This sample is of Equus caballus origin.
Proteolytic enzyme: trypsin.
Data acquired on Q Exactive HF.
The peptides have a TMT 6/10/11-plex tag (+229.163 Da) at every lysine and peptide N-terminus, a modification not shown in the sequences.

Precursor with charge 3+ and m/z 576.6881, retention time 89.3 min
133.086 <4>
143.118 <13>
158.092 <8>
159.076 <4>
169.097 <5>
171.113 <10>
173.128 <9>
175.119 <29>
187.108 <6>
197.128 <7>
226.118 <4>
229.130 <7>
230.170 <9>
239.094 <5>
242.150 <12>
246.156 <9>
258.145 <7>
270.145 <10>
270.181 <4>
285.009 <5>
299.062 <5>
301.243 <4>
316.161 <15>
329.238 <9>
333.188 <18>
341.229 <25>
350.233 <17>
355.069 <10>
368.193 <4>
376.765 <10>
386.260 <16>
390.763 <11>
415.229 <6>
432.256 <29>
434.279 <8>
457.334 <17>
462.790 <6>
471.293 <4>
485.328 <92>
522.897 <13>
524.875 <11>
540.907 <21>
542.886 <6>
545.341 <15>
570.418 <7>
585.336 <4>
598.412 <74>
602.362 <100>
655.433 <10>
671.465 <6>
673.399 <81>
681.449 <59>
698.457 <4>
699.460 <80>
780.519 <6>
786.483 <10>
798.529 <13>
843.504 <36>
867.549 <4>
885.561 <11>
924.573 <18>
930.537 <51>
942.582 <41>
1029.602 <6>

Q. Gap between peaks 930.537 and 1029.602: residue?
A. The gap comes to 99.065. The residue that fits is valine (V), residue mass 99.068.

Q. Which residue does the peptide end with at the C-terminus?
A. Arginine, R.

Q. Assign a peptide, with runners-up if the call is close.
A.
1) VGVITVSGLAGLVSAR: near certain, 99%

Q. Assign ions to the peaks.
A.
143.118 int. GL-CO
158.092 y1-NH3
159.076 int. SA
169.097 int. VS-H2O
171.113 int. GL
175.119 y1
187.108 int. VS
229.130 y2-NH3
230.170 cleaved tag
242.150 int. GLA
246.156 y2
258.145 int. SGL
270.181 int. GVI
301.243 a1
316.161 y3-NH3
329.238 b1
333.188 y3
386.260 b2
415.229 y4-NH3
432.256 y4
457.334 a3
485.328 b3
545.341 y5
570.418 a4
585.336 y6-NH3
598.412 b4
602.362 y6
671.465 a5
673.399 y7
681.449 b5-H2O
699.460 b5
780.519 b6-H2O
786.483 y8
798.529 b6
843.504 y9
867.549 b7-H2O
885.561 b7
924.573 b8-H2O
930.537 y10
942.582 b8
1029.602 y11

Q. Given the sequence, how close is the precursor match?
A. The m/z calculates to 576.6909, so the error is -4.8 ppm.

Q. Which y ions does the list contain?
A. y1, y2, y3, y4, y5, y6, y7, y8, y9, y10 and y11.

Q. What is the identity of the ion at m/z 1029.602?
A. The identity of the m/z 1029.602 peak is y11: the last 11 residues (VSGLAGLVSAR), charge 1+.